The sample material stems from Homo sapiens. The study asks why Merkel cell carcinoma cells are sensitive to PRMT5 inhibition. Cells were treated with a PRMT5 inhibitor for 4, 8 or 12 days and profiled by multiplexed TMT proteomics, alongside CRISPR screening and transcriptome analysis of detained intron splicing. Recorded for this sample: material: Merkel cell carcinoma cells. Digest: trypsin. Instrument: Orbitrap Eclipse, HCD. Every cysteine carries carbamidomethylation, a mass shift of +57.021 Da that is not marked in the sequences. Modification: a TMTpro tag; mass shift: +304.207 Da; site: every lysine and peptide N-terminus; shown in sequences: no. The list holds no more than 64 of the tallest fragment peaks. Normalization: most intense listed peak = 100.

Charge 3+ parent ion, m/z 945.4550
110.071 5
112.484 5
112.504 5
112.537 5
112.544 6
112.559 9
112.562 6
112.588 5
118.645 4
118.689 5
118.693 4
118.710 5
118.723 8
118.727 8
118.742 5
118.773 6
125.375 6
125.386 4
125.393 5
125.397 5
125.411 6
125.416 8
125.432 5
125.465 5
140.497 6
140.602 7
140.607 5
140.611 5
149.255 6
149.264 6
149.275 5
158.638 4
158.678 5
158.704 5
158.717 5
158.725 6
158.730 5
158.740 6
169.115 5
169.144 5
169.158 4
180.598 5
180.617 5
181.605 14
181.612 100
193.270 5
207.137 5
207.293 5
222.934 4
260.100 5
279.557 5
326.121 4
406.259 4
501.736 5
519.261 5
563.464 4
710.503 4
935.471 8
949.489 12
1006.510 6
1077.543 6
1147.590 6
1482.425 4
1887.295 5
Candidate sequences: {"ENVSSNAACPDHTPTPNDDGK": 0.90}
Modified residues: only the fixed ones; Precursor mass error: -0.1 ppm; Matched intensity: 10%; Bond coverage: 5 of 20; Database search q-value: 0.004; From protein: Golgin subfamily A member 5 (GOLGA5, Q8TBA6); Residues: 200-220; Species: Homo sapiens; Precursor neutral mass: 2833.343 Da; Residues the ladder does not order: E1-N6, C9-T13, P14-T15, P16-K21
Annotation: 949.489 y6+, 1147.590 y8+, 935.471 b6+, 1006.510 b7+, 1077.543 b8+, 406.259 a1+, 110.071 imm. H